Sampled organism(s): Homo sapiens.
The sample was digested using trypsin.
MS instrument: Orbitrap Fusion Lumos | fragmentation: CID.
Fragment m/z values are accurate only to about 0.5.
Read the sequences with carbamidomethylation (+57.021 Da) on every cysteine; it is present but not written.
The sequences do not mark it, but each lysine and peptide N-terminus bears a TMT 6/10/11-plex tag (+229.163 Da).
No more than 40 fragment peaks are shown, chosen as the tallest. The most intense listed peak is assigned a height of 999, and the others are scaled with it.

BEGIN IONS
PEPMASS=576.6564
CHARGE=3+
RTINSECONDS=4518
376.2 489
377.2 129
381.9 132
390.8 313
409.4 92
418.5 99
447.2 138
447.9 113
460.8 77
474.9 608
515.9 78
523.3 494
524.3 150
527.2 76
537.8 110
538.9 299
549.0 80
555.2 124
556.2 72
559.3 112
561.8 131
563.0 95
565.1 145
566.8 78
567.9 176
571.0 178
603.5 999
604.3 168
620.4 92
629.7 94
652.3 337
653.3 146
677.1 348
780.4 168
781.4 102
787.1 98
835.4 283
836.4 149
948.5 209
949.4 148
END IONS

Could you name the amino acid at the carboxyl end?
The residue is lysine (K).

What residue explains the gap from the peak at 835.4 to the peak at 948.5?
Subtraction gives 113.1, which matches the residue mass of leucine or isoleucine (L/I) (113.1).

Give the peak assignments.
376.2 = y1 | 390.8 = y4(2+) | 409.4 = b5-H2O(2+) | 418.5 = b5(2+) | 447.2 = y5(2+) | 474.9 = b6(2+) | 523.3 = y2 | 524.3 = y2 M+1 | 538.9 = b7(2+) | 555.2 = y7(2+) | 603.5 = b8(2+) | 620.4 = b3 | 652.3 = y3 | 653.3 = y3 M+1 | 677.1 = b9(2+) | 780.4 = y4 | 781.4 = y4 M+1 | 835.4 = b5 | 836.4 = b5 M+1 | 948.5 = b6 | 949.4 = b6 M+1

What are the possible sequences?
1. FDQSQIQEFK (prob. 0.99)

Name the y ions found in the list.
y1, y2, y3, y4, y5 and y7.

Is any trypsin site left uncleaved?
Count: 0.

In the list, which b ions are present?
b3, b5, b6, b7, b8 and b9.